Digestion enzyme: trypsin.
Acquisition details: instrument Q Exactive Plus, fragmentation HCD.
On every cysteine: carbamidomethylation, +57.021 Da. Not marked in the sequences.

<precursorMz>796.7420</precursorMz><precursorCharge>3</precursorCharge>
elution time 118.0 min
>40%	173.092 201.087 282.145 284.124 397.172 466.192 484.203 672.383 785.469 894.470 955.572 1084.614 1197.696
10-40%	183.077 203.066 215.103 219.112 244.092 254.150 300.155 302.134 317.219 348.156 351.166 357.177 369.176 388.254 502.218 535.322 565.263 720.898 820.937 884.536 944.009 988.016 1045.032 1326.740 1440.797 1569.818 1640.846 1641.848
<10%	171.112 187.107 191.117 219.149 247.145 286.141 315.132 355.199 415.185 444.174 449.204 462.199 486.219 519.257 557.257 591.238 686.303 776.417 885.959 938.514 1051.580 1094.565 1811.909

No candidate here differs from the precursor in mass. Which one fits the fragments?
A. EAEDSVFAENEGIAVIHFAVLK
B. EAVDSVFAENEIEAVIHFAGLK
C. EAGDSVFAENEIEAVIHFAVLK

B, i.e. EAVDSVFAENEIEAVIHFAGLK. The matched b and y ions number 2 for A, 23 for B and 2 for C.

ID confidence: 99%
Peak assignments: 171.112 = internal-AV, 173.092 = a2, 183.077 = b2-H2O, 187.107 = internal-SV, 191.117 = internal-FA-CO, 201.087 = b2, 203.066 = internal-DS, 215.103 = internal-VD, 219.112 = internal-FA, 219.149 = internal-VF-CO, 244.092 = internal-EN, 247.145 = internal-VF, 282.145 = b3-H2O, 284.124 = internal-VDS-H2O, 286.141 = internal-AVD, 300.155 = b3, 302.134 = internal-VDS, 315.132 = internal-AEN, 317.219 = y3, 348.156 = internal-FAE, 357.177 = internal-NEI, 388.254 = y4, 397.172 = b4-H2O, 415.185 = b4, 444.174 = internal-AENE, 449.204 = internal-DSVF, 462.199 = internal-FAEN, 484.203 = b5-H2O, 486.219 = internal-ENEI, 502.218 = b5, 535.322 = y5, 672.383 = y6, 720.898 = y13^2, 776.417 = y14-H2O^2, 785.469 = y7, 820.937 = y15^2, 884.536 = y8, 885.959 = y16-NH3^2, 894.470 = y16^2, 944.009 = y17^2, 955.572 = y9, 1045.032 = y19^2, 1084.614 = y10, 1094.565 = y20^2, 1197.696 = y11, 1326.740 = y12, 1440.797 = y13, 1569.818 = y14, 1640.846 = y15, 1641.848 = y15 isotope